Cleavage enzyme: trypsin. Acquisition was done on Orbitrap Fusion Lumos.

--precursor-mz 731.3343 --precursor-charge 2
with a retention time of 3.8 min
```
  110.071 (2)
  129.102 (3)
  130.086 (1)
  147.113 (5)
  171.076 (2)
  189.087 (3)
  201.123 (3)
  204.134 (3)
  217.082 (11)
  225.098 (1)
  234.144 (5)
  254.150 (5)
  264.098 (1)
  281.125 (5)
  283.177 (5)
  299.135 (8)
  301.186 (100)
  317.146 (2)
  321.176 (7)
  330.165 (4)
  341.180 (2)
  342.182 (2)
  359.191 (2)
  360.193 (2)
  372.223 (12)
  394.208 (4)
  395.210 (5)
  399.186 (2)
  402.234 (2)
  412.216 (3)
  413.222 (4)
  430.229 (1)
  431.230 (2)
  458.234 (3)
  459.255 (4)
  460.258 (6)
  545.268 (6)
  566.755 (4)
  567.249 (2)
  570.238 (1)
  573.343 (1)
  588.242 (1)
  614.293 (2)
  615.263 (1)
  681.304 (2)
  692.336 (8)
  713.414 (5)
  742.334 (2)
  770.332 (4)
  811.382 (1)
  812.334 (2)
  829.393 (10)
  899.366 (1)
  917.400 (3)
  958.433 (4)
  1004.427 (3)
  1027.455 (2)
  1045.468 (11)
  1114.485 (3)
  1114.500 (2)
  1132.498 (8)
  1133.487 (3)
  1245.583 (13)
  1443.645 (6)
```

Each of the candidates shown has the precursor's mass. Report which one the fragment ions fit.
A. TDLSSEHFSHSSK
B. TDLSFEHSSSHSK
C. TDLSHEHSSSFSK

A, namely TDLSSEHFSHSSK.

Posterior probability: 99%
Marked peaks:
m/z 110.071: Imm-H
m/z 129.102: y1-18
m/z 130.086: y1-17
m/z 147.113: y1
m/z 189.087: a2
m/z 217.082: b2
m/z 234.144: y2
m/z 321.176: y3
m/z 330.165: b3
m/z 399.186: b4-18
m/z 458.234: y4
m/z 545.268: y5
m/z 566.755: y10^2
m/z 614.293: y11-18^2
m/z 615.263: b6-18
m/z 692.336: y6
m/z 742.334: a7
m/z 770.332: b7
m/z 811.382: y7-18
m/z 829.393: y7
m/z 917.400: b8
m/z 958.433: y8
m/z 1004.427: b9
m/z 1027.455: y9-18
m/z 1045.468: y9
m/z 1114.485: y10-18
m/z 1132.498: y10
m/z 1245.583: y11